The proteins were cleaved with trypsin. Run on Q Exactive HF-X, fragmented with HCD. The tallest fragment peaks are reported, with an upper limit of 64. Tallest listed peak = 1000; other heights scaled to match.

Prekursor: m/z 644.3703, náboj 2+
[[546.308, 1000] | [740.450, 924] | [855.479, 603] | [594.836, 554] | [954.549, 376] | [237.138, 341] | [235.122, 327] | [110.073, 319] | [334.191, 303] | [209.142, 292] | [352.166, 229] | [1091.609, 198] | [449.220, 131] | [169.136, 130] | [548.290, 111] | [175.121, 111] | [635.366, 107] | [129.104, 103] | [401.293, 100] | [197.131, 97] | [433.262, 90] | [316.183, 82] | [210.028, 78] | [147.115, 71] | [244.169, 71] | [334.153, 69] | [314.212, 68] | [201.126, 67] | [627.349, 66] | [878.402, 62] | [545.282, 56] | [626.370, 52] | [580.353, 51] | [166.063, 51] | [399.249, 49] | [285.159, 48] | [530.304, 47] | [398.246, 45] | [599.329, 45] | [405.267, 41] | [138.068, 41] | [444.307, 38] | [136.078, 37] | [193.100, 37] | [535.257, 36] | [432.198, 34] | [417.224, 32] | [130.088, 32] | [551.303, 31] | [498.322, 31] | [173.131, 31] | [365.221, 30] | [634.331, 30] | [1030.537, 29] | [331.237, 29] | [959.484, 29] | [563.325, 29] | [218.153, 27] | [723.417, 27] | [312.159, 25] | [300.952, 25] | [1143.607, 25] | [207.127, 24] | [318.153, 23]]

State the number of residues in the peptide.
Its length is 11 residues.

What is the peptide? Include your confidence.
VPHVDPILNQR
Match confidence: 99%
Competing matches: none

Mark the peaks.
546.308 y9++; 740.450 y6; 855.479 y7; 594.836 y10++; 954.549 y8; 237.138 HV internal; 235.122 PH internal; 110.073 imm. H; 334.191 b3; 209.142 HV-CO internal; 352.166 HVD internal; 1091.609 y9; 449.220 PHVD internal; 169.136 a2; 548.290 b5; 175.121 y1; 635.366 p-H2O++; 197.131 b2; 433.262 b4; 316.183 b3-H2O; 626.370 y5-NH3; 405.267 a4; 417.224 y3; 723.417 y6-NH3; 312.159 VDP internal; 207.127 PH-CO internal

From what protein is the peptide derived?
Mannose-6-phosphate isomerase (KII88_09035, A0AB35G1C0, Leuconostoc gelidum), residues 215 to 225; number of other genes with the same peptide: 2.

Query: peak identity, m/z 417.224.
Peak at m/z 417.224, assigned y3: the last 3 residues (NQR), charge 1+.

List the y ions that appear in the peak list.
y1, y3, y6, y7, y8, y9 and y10.

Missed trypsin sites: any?
No missed cleavages.